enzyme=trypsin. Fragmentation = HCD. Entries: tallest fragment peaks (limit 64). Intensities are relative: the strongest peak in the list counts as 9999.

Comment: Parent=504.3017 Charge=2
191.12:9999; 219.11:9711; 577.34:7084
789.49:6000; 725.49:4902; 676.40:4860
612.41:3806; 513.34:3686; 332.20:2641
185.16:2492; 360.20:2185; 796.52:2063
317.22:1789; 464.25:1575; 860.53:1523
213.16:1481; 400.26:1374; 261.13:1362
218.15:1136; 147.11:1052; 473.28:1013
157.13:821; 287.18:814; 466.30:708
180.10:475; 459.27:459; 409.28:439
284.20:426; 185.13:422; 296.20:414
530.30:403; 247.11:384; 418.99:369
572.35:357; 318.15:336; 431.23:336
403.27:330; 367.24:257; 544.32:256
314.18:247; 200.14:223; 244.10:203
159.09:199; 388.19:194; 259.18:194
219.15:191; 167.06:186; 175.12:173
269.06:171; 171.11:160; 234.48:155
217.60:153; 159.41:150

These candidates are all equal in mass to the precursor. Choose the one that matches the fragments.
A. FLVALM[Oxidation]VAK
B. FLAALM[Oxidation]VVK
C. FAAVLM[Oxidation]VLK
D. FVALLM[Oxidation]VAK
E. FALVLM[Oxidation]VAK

E
Match counts for b and y ions: 6 for A, 4 for B, 4 for C, 6 for D and 10 for E.

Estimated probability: 0.99
Peak labels: y1 147.11, y2 218.15, y3 317.22, y4 464.25, y5 577.34, y6 676.40, y7 789.49, y8 860.53, b2 219.11, b3 332.20, y2-H2O 200.14, y4-CH4SO 400.26, y5-CH4SO 513.34, y6-CH4SO 612.41, y7-CH4SO 725.49, y8-CH4SO 796.52, b3-H2O 314.18, a2 191.12, int(AL-CO) 157.13, int(VA) 171.11, int(AL) 185.13, int(LV-CO) 185.16, int(LV) 213.16, int(M[Oxidation]V) 247.11, int(LM[Oxidation]) 261.13, int(ALV) 284.20, int(M[Oxidation]VA) 318.15, int(VLM[Oxidation]) 360.20, int(LM[Oxidation]VA) 431.23, int(LVLM[Oxidation]) 473.28